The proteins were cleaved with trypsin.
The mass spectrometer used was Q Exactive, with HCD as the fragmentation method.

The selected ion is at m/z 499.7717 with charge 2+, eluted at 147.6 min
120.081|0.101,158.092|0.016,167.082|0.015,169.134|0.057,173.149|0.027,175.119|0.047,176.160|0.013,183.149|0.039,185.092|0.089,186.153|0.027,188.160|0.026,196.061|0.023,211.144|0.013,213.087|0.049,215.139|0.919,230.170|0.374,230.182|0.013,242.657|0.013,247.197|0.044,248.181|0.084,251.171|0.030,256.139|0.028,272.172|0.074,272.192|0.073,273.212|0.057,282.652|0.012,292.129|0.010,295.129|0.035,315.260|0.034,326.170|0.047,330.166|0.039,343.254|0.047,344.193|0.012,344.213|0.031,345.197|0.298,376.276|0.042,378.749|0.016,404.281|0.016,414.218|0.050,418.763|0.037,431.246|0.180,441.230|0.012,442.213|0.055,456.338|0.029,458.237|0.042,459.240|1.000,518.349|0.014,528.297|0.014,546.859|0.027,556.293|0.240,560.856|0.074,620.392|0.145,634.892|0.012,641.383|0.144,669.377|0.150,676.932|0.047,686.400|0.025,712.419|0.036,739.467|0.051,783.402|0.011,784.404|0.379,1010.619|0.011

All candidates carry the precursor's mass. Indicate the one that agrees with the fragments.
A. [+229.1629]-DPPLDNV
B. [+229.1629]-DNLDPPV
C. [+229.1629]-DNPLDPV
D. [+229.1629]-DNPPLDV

[+229.1629]-DNPLDPV, choice C. Count the b and y ions that match: 1 for A, 4 for B, 7 for C and 3 for D.

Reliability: 0.90
Ions assigned: 183.149 int. PL-CO, 185.092 int. DP-CO, 211.144 int. PL, 213.087 int. DP, 215.139 y2+, 230.170 cleaved tag, 326.170 int. PLD, 330.166 y3+, 345.197 b1+, 431.246 a2+, 441.230 b2-H2O+, 442.213 b2-NH3+, 459.240 b2+, 528.297 a3+, 556.293 b3+, 641.383 a4+, 669.377 b4+, 784.404 b5+